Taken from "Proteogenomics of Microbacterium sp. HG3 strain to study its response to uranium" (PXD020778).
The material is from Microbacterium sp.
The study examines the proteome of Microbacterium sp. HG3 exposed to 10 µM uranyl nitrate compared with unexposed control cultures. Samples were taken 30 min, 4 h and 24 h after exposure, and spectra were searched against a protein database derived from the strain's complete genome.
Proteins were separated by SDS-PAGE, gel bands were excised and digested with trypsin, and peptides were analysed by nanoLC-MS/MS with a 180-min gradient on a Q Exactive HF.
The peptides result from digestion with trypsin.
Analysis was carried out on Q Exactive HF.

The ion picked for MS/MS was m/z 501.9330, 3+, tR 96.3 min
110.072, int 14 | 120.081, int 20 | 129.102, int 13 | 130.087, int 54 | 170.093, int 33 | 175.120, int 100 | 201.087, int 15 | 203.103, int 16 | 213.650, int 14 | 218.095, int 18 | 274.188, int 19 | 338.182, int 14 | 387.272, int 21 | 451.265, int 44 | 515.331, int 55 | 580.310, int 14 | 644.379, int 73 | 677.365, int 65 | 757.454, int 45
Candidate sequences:
- NMSTAEIIEQIVR, 99%
Error: +0.6 ppm | Share of listed intensity explained: 53% | Cleavages seen: 6 of 12 | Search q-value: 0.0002 | Observed mass: 1502.777 Da
Fragment ions:
mz,ion
175.120,y1+
274.188,y2+
387.272,y3+
515.331,y4+
644.379,y5+
757.454,y6+
218.095,a2+
201.087,int(AE)